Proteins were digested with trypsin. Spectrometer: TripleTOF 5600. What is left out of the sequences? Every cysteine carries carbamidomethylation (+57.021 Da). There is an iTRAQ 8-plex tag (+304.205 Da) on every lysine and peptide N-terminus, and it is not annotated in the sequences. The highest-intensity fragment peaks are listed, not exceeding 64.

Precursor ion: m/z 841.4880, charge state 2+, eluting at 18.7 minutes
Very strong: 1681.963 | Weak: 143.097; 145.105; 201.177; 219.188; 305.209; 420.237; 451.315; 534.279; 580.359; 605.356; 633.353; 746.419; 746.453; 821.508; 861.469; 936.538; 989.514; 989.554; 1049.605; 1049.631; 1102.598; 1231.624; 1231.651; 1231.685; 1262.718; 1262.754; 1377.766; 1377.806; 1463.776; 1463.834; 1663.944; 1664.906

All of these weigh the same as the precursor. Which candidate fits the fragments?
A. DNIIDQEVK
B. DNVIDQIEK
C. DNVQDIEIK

It is B, DNVIDQIEK.

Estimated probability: 99%
Peak labels: 305.209: cleaved tag; 420.237: b1; 451.315: y1; 534.279: b2; 580.359: y2; 605.356: a3; 633.353: b3; 746.419: b4; 821.508: y4; 861.469: b5; 936.538: y5; 989.514: b6; 1049.605: y6; 1102.598: b7; 1231.651: b8; 1262.718: y8